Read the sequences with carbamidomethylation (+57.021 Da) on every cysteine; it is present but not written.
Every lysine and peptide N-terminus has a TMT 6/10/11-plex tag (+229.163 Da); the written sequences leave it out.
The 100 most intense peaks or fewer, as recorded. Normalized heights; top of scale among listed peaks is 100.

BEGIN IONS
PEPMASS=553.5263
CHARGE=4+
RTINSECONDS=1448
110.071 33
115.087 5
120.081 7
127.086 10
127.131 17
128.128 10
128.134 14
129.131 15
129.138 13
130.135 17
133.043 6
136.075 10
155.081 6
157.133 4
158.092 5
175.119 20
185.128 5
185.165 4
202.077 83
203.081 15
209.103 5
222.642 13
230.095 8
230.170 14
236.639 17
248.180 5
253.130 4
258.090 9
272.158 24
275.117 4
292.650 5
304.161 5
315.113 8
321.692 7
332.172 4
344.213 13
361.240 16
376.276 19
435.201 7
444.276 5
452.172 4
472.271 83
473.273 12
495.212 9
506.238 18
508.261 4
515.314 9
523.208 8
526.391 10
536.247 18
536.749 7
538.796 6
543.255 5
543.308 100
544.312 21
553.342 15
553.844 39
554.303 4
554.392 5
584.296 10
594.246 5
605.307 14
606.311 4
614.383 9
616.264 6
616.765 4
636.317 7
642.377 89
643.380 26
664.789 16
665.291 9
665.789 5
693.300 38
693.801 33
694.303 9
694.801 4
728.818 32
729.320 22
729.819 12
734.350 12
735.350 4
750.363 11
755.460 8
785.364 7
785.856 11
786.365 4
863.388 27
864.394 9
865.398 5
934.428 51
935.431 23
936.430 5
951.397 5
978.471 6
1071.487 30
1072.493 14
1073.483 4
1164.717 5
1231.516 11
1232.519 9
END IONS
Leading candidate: NQAVIAGPCHAEEVAMER
ID confidence: 0.99
Modifications: only the fixed ones
Error: -0.6 ppm
Share of listed intensity explained: 72%
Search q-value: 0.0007
Measured neutral mass: 2210.076 Da
Interpreted peaks: 110.071 is immonium H; 127.086 is internal-GP-CO; 127.131 is tag reporter; 128.128 is tag reporter; 128.134 is tag reporter; 129.131 is tag reporter; 129.138 is tag reporter; 130.135 is tag reporter; 133.043 is immonium C(cam); 155.081 is internal-GP; 157.133 is internal-IA-CO; 158.092 is y1-NH3; 175.119 is y1; 185.128 is internal-IA; 209.103 is internal-HA; 230.095 is internal-PC-CO; 230.170 is tag ion; 258.090 is internal-PC; 304.161 is y2; 315.113 is internal-GPC; 344.213 is b1; 435.201 is y3; 444.276 is a2; 452.172 is internal-GPCH; 472.271 is b2; 473.273 is b2 isotope; 506.238 is y4; 515.314 is a3; 536.247 is y9²⁺; 536.749 is y9²⁺ isotope; 543.308 is b3; 544.312 is b3 isotope; 605.307 is y5; 606.311 is y5 isotope; 614.383 is a4; 616.264 is y10²⁺; 616.765 is y10²⁺ isotope; 642.377 is b4; 643.380 is b4 isotope; 664.789 is y11²⁺; 665.291 is y11²⁺ isotope; 665.789 is y11²⁺ 2nd isotope; 693.300 is y12²⁺; 693.801 is y12²⁺ isotope; 694.303 is y12²⁺ 2nd isotope; 694.801 is y12²⁺ 3rd isotope; 728.818 is y13²⁺; 729.320 is y13²⁺ isotope; 729.819 is y13²⁺ 2nd isotope; 734.350 is y6; 735.350 is y6 isotope; 755.460 is b5; 785.364 is y14²⁺; 863.388 is y7; 864.394 is y7 isotope; 865.398 is y7 2nd isotope; 934.428 is y8; 935.431 is y8 isotope; 936.430 is y8 2nd isotope; 1071.487 is y9; 1072.493 is y9 isotope; 1231.516 is y10; 1232.519 is y10 isotope

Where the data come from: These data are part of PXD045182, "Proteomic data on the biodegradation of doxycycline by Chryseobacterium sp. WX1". The sample originates from Chryseobacterium sp. P567. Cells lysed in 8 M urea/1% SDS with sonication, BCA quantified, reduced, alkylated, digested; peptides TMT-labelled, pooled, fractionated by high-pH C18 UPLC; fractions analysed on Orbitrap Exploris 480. Sample conditions: strain: WX1; material: cells; time: 24 h; medium: doxycycline degradation medium. The proteins underwent trypsin digestion. MS instrument: Orbitrap Exploris 480 | fragmentation: HCD.